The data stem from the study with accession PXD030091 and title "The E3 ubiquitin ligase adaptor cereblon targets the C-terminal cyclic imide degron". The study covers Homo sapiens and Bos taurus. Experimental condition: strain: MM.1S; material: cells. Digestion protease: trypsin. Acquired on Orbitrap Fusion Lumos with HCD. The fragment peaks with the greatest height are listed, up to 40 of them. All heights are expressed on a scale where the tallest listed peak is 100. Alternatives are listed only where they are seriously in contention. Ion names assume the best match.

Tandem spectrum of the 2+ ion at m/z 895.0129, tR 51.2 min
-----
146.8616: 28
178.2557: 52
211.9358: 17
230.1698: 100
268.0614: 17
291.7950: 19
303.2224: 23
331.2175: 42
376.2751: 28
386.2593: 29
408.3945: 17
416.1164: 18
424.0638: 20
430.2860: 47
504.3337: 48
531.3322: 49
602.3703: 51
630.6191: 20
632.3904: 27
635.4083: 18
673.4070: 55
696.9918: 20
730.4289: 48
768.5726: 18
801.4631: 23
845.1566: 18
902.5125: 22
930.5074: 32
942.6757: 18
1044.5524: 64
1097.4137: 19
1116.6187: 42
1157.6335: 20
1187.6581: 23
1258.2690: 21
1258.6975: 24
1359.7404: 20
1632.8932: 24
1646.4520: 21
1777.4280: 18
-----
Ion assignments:
mz,ion
376.2751,y1+ +K[TMT6plex]
504.3337,y2+ +Q
632.3904,y3+ +Q
1116.6187,y8+
1187.6581,y9+ +A
1258.6975,y10+ +A
1359.7404,y11+ +T
331.2175,b1+ +[TMT6plex]-T
430.2860,b2+ +V
531.3322,b3+ +T
602.3703,b4+ +A
673.4070,b5+ +A
730.4289,b6+ +G
801.4631,b7+ +A
930.5074,b8+ +E
1044.5524,b9+ +N
1157.6335,b10+ +I
303.2224,a1+
902.5125,a8+
230.1698,tag ion
Plausible peptides:
- [TMT6plex]-TVTAAGAENIQQK[TMT6plex], almost certain
Modifications: a TMT 6/10/11-plex tag on the N-terminus and a TMT 6/10/11-plex tag on K13
Formula: C71[13C]8H135N19[15N]2O25
Monoisotopic mass: 1788.0147 Da
Order taken from the database: none